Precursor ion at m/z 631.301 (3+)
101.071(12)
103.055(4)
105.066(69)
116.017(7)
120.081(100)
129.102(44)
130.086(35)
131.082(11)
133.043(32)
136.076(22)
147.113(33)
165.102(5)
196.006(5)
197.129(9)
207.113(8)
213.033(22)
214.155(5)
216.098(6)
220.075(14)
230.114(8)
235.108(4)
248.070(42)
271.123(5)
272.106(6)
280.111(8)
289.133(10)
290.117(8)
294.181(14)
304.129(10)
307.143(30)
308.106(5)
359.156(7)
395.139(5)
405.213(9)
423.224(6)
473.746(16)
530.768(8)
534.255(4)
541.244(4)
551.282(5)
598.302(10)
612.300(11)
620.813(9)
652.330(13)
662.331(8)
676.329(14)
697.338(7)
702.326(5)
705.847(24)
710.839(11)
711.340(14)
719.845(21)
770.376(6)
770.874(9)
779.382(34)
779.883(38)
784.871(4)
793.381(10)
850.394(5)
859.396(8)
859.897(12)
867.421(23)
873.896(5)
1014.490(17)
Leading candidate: QLRNYRDNYQSFC[Carbamidomethyl]K
Certainty: very high, 99%
Lower-ranked matches: none
Calculated monoisotopic mass: 1890.8795 Da; Explained intensity: 46%; Protein: Desmoplakin (Dsp, E9Q557); Organism: Mus musculus
Fragment matches: 101.071 a1; 120.081 immonium F; 129.102 y1-H2O; 130.086 y1-NH3; 133.043 immonium C(cam); 136.076 immonium Y; 147.113 y1; 214.155 a2; 271.123 y4(2+); 289.133 y2-H2O; 290.117 y2-NH3; 307.143 y2; 473.746 b7(2+); 530.768 b8(2+); 541.244 y4; 612.300 b9(2+); 676.329 b10(2+); 710.839 b11-H2O(2+); 711.340 b11-H2O(2+) M+1; 719.845 b11(2+); 784.871 b12-NH3(2+); 793.381 b12(2+)
Probable co-eluting peptide: SC[Carbamidomethyl]FSQTQEFK (2+, m/z 631.28): 248.070 b2; 294.181 y2; 395.139 b3; 423.224 y3; 551.282 y4; 652.330 y5; 867.421 y7; 1014.490 y8

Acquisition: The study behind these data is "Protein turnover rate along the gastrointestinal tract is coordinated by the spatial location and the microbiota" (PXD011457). organism=Mus musculus. Sample details: fraction: SAX fraction pH 11. Protease: trypsin. Peptide fragmentation: HCD.